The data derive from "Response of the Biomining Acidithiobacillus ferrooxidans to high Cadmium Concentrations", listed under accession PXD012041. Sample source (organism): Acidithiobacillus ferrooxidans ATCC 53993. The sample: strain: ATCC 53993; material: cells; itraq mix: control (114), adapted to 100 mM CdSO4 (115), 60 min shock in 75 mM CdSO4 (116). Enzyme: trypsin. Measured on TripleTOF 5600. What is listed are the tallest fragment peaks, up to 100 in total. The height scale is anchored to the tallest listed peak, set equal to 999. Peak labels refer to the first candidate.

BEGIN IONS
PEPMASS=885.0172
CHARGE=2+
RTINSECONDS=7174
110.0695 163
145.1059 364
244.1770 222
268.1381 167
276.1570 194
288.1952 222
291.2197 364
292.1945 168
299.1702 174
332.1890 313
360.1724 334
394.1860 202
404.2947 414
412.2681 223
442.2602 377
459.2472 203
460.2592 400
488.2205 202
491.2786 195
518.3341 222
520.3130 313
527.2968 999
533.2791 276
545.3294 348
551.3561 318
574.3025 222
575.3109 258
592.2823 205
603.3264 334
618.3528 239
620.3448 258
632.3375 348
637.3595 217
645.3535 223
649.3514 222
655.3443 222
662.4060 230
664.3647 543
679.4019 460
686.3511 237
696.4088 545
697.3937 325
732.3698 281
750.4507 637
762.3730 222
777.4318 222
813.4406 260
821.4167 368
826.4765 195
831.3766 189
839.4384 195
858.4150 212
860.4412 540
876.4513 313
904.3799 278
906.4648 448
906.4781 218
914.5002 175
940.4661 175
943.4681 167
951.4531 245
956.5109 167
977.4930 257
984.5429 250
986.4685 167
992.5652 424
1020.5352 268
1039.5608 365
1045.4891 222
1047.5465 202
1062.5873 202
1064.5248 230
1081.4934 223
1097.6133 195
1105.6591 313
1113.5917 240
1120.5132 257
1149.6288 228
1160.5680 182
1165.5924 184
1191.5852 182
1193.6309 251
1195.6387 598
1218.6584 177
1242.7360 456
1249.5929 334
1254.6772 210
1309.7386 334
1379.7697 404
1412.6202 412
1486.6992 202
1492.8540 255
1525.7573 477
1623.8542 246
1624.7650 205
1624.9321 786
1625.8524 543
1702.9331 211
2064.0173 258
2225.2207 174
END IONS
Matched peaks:
* 527.2968 = b(4)+
* 750.4507 = y(5)+
* 664.3647 = b(5)+
* 1242.7360 = y(9)+
* 404.2947 = y(2)+
* 291.2197 = y(1)+
* 1105.6591 = y(8)+
* 662.4060 = y(4)-NH3+
* 412.2681 = b(3)+
* 777.4318 = b(6)+
* 906.4781 = b(7)+
* 1218.6584 = b(10)+
* 110.0695 = immonium H
Proposed sequence: [iTRAQ4plex]-PGIDHIEIAQFLK[iTRAQ4plex] (confidence 99%)
Mods: an iTRAQ 4-plex tag on the N-terminus and an iTRAQ 4-plex tag on K13
Theoretical neutral mass: 1768.0127 Da
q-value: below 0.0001
Neutral mass: 1768.020 Da
Order taken from the database: P1-I3, A9-Q10